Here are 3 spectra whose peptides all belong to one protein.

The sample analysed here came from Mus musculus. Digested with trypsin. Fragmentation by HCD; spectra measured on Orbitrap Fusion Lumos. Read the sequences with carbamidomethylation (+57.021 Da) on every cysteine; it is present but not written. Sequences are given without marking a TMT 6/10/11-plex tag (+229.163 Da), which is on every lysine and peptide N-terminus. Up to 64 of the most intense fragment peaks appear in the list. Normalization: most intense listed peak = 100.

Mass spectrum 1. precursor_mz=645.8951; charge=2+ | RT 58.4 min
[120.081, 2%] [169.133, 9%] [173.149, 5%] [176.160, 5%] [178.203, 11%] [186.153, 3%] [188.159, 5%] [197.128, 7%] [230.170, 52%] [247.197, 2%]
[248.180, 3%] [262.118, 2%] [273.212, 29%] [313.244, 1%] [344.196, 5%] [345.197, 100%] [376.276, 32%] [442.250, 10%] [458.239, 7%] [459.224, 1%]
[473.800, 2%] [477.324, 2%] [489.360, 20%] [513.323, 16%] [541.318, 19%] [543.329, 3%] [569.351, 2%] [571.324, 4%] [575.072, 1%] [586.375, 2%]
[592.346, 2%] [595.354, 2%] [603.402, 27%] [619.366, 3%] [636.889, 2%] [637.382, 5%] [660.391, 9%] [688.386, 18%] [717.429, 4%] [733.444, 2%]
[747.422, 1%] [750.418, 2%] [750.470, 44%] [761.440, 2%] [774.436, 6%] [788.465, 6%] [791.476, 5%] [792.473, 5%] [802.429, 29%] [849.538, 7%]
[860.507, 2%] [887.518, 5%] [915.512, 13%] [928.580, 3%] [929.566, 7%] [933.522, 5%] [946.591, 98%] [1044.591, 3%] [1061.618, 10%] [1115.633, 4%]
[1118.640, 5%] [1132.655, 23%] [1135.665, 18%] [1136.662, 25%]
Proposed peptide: DPVFNLK
Match confidence: 99%
Competing matches: nothing close
What each peak is: 345.197: b(1) | 946.591: y(6) | 230.170: whole tag | 750.470: y(4) | 376.276: y(1) | 802.429: b(5) | 603.402: y(3) | 489.360: y(2) | 541.318: b(3) | 688.386: b(4) | 513.323: a(3) | 915.512: b(6) | 442.250: b(2) | 169.133: int PV-CO | 660.391: a(4) | 929.566: y(6)-NH3 | 849.538: y(5) | 458.239: int PVFN | 197.128: int PV | 774.436: a(5) | 887.518: a(6) | 344.196: int PVF | 637.382: precursor-NH3 2+ | 571.324: int PVFNL | 262.118: int FN | 586.375: y(3)-NH3 | 636.889: precursor-H2O 2+ | 473.800: y(6) 2+ | 120.081: imm. F | 733.444: y(4)-NH3

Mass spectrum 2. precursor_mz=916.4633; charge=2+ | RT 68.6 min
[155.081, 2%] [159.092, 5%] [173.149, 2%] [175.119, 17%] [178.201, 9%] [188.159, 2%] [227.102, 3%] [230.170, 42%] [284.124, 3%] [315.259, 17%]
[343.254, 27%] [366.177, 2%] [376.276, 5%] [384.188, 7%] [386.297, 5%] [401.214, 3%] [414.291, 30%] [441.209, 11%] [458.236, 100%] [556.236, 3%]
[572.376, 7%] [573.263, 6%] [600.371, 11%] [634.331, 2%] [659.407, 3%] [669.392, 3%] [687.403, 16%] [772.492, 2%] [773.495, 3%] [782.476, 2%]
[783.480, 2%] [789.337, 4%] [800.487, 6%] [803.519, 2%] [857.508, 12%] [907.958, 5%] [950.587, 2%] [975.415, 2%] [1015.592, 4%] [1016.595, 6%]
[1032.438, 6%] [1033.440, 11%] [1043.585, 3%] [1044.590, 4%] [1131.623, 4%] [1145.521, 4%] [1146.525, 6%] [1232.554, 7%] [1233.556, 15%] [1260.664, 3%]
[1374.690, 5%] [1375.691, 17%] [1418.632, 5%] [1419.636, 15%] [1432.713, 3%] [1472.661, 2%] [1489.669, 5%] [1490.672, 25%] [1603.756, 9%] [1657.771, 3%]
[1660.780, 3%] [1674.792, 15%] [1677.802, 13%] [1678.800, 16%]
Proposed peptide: LAWSLGWSEDGPER
Match confidence: 99%
Competing matches: nothing close
What each peak is: 458.236: y(4) | 230.170: whole tag | 414.291: b(2) | 343.254: b(1) | 175.119: y(1) | 315.259: a(1) | 687.403: b(4) | 857.508: b(6) | 600.371: b(3) | 441.209: y(4)-NH3 | 1232.554: y(11) | 384.188: y(3)-NH3 | 572.376: a(3) | 573.263: y(5) | 1032.438: y(9) | 800.487: b(5) | 386.297: a(2) | 1418.632: y(12) | 1489.669: y(13) | 159.092: imm. W | 1374.690: b(10) | 789.337: y(7) | 1145.521: y(10) | 1015.592: a(7) | 227.102: int PE | 556.236: y(5)-NH3 | 1043.585: b(7) | 669.392: b(4)-H2O | 659.407: a(4) | 284.124: int GPE | 401.214: y(3) | 772.492: a(5) | 155.081: int GP | 975.415: y(8) | 782.476: b(5)-H2O

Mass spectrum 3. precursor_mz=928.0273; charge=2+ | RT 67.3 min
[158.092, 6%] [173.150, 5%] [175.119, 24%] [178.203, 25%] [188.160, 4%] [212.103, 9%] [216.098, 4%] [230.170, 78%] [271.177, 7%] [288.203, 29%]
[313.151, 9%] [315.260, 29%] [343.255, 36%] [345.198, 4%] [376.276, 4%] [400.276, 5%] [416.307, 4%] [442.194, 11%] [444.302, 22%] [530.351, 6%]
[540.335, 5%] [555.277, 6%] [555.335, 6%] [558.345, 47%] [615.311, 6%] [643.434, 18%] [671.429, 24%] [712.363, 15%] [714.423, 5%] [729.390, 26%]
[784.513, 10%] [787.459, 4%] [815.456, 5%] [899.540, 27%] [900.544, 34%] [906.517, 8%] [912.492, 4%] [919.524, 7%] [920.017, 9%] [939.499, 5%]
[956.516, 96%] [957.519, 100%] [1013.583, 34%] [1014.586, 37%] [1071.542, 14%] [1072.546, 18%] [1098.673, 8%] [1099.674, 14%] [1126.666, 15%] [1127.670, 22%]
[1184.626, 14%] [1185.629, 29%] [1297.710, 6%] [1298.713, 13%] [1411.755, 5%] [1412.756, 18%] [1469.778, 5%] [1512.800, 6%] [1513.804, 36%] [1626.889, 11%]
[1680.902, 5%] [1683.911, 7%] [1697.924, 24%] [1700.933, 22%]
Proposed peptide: LTNILDGGIPNTELR
Match confidence: 99%
Competing matches: nothing close
What each peak is: 957.519: y(9) 13C | 956.516: y(9) | 230.170: whole tag | 558.345: b(3) | 1014.586: b(8) 13C | 343.255: b(1) | 1013.583: b(8) | 288.203: y(2) | 315.260: a(1) | 899.540: b(6) | 729.390: y(6) | 175.119: y(1) | 671.429: b(4) | 444.302: b(2) | 643.434: a(4) | 1072.546: y(10) 13C | 712.363: y(6)-NH3 | 1126.666: b(9) | 1184.626: y(11) | 1071.542: y(10) | 442.194: int PNTE | 784.513: b(5) | 212.103: int PN | 313.151: int PNT | 1098.673: a(9) | 271.177: y(2)-NH3 | 530.351: a(3) | 1512.800: y(14) | 615.311: y(5)-NH3 | 555.277: int PNTEL | 1297.710: y(12) | 158.092: y(1)-NH3 | 1411.755: y(13) | 540.335: b(3)-H2O | 216.098: int TN | 416.307: a(2)

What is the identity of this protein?
Peroxisomal acyl-coenzyme A oxidase 2 (Acox2, Q9QXD1).

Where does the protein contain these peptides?
LTNILDGGIPNTELR (36-50), DPVFNLK (60-66), LAWSLGWSEDGPER (90-103).

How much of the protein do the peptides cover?
A total of 36 of 681 residues (5%).